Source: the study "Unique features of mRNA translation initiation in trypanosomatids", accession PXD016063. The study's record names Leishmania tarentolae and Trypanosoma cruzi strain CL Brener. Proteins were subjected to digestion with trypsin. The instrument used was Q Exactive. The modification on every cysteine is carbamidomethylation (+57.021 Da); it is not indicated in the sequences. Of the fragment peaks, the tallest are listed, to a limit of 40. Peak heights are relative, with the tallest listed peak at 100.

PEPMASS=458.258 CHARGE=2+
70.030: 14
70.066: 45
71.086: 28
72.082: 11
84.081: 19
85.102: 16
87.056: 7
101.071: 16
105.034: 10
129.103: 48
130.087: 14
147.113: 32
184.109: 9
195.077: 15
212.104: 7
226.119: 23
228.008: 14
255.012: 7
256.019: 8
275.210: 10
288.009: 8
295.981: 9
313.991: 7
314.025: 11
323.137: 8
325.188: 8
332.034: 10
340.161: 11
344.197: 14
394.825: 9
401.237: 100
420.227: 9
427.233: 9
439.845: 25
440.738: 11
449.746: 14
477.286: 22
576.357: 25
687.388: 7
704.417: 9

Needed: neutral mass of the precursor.
Evaluating 2 × (m/z − 1.00728) gives 914.501 Da.

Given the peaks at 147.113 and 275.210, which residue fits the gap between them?
The spacing of 128.097 matches lysine (K), whose residue mass is 128.095.

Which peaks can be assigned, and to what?
y1 at 147.113, y2 at 275.210, y4 at 477.286, y5 at 576.357, y6 at 704.417, y7++ at 401.237, b2 at 212.104, b3 at 340.161, y1-H2O at 129.103, y1-NH3 at 130.087, y6-NH3 at 687.388, y6-NH3++ at 344.197, b2-NH3 at 195.077, b3-NH3 at 323.137, a1 at 87.056, a2 at 184.109, precursor-NH3++ at 449.746, internal PQ at 226.119, internal PQV at 325.188, immonium P at 70.066, immonium V at 72.082, immonium K-NH3 at 84.081, immonium Q at 101.071

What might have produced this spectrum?
1. NPQVAMKK | almost certain

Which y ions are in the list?
y1, y2, y4, y5, y6 and y7.